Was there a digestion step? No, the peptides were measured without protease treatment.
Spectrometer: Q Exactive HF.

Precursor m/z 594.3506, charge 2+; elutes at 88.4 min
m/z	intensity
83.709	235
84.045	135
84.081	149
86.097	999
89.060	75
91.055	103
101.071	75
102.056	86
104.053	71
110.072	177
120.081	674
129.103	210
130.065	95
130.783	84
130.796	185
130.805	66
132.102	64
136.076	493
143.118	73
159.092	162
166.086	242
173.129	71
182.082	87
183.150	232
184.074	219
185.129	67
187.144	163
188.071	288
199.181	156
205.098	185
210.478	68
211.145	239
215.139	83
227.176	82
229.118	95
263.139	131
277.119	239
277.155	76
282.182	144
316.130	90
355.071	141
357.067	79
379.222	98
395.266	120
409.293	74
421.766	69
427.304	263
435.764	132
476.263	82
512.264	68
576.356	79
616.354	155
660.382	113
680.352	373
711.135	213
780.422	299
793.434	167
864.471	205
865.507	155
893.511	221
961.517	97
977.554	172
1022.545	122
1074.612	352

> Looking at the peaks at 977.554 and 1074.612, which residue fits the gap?
The step is 97.058; proline (P) has residue mass 97.053 and matches it.

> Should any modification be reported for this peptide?
No, nothing to report.

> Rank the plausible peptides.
{"LPLALPAHGLW": "99%"}

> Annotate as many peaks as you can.
y1+ (205.098) | y4+ (512.264) | y6+ (680.352) | y7+ (793.434) | y8+ (864.471) | y9+ (977.554) | y10+ (1074.612) | b2+ (211.145) | b4+ (395.266) | b9++ (435.764) | a2+ (183.150) | int. PLA (282.182) | int. PAHGL (476.263) | Imm-L/I (86.097) | Imm-H (110.072) | Imm-W (159.092)

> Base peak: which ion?
What appears at m/z 86.097 is Imm-L/I, namely the immonium ion of leucine or isoleucine.